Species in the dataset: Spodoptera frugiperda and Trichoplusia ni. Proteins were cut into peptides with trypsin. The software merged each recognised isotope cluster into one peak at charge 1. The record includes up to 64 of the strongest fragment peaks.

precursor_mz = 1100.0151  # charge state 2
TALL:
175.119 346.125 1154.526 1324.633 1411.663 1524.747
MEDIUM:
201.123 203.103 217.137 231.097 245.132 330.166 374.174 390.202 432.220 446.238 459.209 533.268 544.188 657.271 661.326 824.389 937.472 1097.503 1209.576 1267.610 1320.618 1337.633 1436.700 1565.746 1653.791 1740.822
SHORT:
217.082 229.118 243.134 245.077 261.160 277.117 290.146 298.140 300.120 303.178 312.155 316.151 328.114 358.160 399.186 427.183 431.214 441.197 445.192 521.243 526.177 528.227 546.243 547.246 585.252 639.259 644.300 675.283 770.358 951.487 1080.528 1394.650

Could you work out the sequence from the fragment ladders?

At charge 2+, a precursor m/z of 1100.0151 gives a neutral mass of 2198.016 Da.

Starting from water plus a proton (19.018), the y series reads from the C-terminus:
y1 175.119: +156.101 = R
y2 290.146: +115.027 = D
y? 446.238: +156.092 = a gap that could be R, or G + V
y? 533.268: +87.030 = S
y? 661.326: +128.058 = Q
y? 824.389: +163.063 = Y
y? 937.472: +113.083 = L/I
y? 1097.503: +160.031 = C(+57.02)
y? 1154.526: +57.023 = G
y? 1267.610: +113.084 = L/I
y? 1324.633: +57.023 = G
y? 1411.663: +87.030 = S
y? 1524.747: +113.084 = L/I
y? 1653.791: +129.044 = E
y? 1740.822: +87.031 = S
Gap from the last y ion to MH+: 458.20 = residues left unassigned

b series, read from the N-terminus, beginning at a proton (1.007):
b2 231.097: +230.090 = a gap that could be E + T, or M + V
b3 346.125: +115.028 = D
b4 459.209: +113.084 = L/I
b5 546.243: +87.034 = S
b6 675.283: +129.040 = E

Combined: <230.090>DLSELSGLGC(cam)LYQS<156.092>DR. These steps give only the mass of each gap. L is written for L/I.

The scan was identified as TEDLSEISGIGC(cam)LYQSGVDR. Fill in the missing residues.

TE weighs 230.090, for the gap of 230.090.
GV weighs 156.090, for the gap of 156.092.
Total: 2198.016 Da calculated, 2198.016 Da from the precursor.

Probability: 99%
Marked peaks: y10+ (1154.526), y13+ (1411.663), b3+ (346.125), y12+ (1324.633), y1+ (175.119), y14+ (1524.747), y5+ (533.268), y7+ (824.389), b2+ (231.097), y11+ (1267.610), y16+ (1740.822), y6+ (661.326), b6-H2O+ (657.271), y9+ (1097.503), y8+ (937.472), y15+ (1653.791), b4+ (459.209), y4+ (446.238), internal LS (201.123), a2+ (203.103), internal LSE (330.166), internal LSE-H2O (312.155), internal SE (217.082), y2+ (290.146), a4+ (431.214), internal EI (243.134), b3-H2O+ (328.114), internal DL (229.118), b5-H2O+ (528.227), b6+ (675.283), y6-NH3+ (644.300), internal ED (245.077), b4-H2O+ (441.197), internal EDLS (445.192), b5+ (546.243), b7-H2O+ (770.358), internal DLS (316.151), internal DLS-H2O (298.140), internal EDL (358.160)